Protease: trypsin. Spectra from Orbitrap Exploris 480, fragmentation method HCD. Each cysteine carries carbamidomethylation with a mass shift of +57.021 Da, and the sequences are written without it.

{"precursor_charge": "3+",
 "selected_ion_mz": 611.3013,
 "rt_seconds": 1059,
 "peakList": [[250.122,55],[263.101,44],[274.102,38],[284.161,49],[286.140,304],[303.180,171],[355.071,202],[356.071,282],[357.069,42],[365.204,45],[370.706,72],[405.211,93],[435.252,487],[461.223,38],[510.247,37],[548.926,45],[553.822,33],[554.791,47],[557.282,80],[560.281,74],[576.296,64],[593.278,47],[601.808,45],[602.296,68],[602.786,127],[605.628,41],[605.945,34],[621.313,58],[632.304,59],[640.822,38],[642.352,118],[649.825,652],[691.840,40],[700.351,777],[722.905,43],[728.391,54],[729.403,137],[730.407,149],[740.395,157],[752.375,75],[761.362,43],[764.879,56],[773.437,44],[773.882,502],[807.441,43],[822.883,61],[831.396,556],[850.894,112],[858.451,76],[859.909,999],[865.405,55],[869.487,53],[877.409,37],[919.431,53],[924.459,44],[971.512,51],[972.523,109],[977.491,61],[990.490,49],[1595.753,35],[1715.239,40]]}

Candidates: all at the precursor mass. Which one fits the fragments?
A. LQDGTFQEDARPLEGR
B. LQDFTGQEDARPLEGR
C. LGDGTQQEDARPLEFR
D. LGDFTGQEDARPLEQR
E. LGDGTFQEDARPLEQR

LGDFTGQEDARPLEQR, labeled D.

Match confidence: near certain
Peak assignments:
- 859.909: y15++
- 700.351: y12++
- 649.825: y11++
- 831.396: y14++
- 773.882: y13++
- 435.252: y7++
- 286.140: b3+
- 303.180: y2+
- 642.352: y5+
- 850.894: y15-H2O++
- 557.282: y9++
- 822.883: y14-NH3++
- 621.313: y10++
- 764.879: y13-H2O++
- 869.487: y7+
- 263.101: int DF
- 605.628: parent-NH3+++
- 691.840: b13-H2O++
- 640.822: y11-H2O++